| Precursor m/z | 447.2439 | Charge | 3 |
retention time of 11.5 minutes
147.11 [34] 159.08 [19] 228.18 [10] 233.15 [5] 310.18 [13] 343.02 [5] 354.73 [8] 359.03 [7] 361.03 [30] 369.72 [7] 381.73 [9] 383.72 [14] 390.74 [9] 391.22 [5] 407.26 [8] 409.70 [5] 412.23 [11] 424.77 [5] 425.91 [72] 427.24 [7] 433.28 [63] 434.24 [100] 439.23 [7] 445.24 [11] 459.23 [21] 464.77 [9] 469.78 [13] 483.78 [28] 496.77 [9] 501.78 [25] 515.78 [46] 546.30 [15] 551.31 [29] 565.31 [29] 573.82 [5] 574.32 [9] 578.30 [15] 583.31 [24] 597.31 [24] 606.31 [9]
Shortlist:
* RVM(+15.99)GDRSVLYK	90%
PTMs: oxidation on M3; Calculated mass: 1338.7078 Da; Explained intensity: 32%; Backbone bonds with an ion: 4 of 10; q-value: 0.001; Organism: Homo sapiens; Order taken from the database: R1-S7
Annotated peaks: y1 at 147.11, y2 at 310.18, b7^2 at 409.70, b8^2 at 459.23, b9^2 at 515.78, b10^2 at 597.31, y10-18^2 at 583.31, a2 at 228.18, precursor-64^3 at 425.91

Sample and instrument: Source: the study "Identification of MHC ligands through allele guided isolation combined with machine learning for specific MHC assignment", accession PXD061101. organism=Homo sapiens. Experimental condition: strain: LP-1; material: cell line MHC class I immunopeptides; extract: sequential acetonitrile elution (mix). These peptides were analyzed without prior protease digestion. Spectra were acquired by HCD fragmentation; the instrument was Q Exactive.